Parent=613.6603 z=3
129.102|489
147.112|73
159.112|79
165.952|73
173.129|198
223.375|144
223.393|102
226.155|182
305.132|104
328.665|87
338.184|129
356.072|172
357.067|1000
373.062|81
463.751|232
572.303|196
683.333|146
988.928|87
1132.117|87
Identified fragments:
m/z 147.112: y1 +K
m/z 572.303: y5
m/z 463.751: y8(2+) +PKE
m/z 338.184: b3 +SIH
m/z 129.102: y1-H2O
m/z 683.333: y6-H2O
m/z 173.129: a2
Best hit: SIHFTVIDPKEPQAEK
Probability: 0.90
Error: +0.9 ppm
Intensity explained: 40%
Source protein: Uncharacterized protein (NVIE_005630, A0A060HGQ4)
Residues the ladder does not order: S1-H3, F4-D8, P9-E11, P12-E15

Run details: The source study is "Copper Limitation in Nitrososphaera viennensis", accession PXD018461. Organism of origin: Nitrososphaera viennensis EN76. Conditions of this sample: strain: EN76; material: cells; treatment: copper limitation (TETA chelator); time: 13 days; extract: TRIzol protein extract. Protease: trypsin. Spectra from Q Exactive Plus. Charge deconvolution was applied to those fragments whose charge was readable.